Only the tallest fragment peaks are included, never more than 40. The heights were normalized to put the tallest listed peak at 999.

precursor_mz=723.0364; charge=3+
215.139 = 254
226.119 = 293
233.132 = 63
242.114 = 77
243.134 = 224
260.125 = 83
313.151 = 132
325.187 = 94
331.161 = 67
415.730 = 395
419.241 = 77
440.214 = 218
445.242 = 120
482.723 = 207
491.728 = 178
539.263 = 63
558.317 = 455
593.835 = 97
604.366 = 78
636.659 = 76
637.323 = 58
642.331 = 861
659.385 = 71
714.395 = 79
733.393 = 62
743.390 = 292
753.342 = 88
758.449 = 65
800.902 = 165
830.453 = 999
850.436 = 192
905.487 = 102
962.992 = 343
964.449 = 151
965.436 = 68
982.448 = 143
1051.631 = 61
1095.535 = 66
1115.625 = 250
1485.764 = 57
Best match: IEPQVDPSEQTIPEGKPFR
Confidence: high
Calculated mass: 2166.0957 Da; Precursor mass error: -3.8 ppm; Matched intensity: 61%; Bonds covered: 7 of 18; From protein: Basement membrane-specific heparan sulfate proteoglycan core protein (WBGene00099475, A0A8R1YA67); Position in protein: 2440-2458; Protein's organism: Pristionchus pacificus
Annotation: y3 +PFR = 419.241, y6 +EGK = 733.393, y7 +P = 830.453, y7(2+) = 415.730, y13 = 1485.764, y13(2+) = 743.390, y14(2+) +D = 800.902, y15(2+) +V = 850.436, y17(2+) +PQ = 962.992, y17(3+) = 642.331, b2 +IE = 243.134, a2 = 215.139, internal PQ = 226.119, internal PQV = 325.187, internal PQVD = 440.214

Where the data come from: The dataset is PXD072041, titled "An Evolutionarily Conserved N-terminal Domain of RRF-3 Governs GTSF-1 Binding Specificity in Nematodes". Organisms in this study: Caenorhabditis briggsae and Pristionchus pacificus. Recorded for this sample: material: whole animals (gravid adults); genotype: wild type; treatment: IgG control (rabbit IgG); time: adult; extract: immunoprecipitation. Protein cleavage by trypsin. Data were collected with HCD fragmentation on Q Exactive Plus.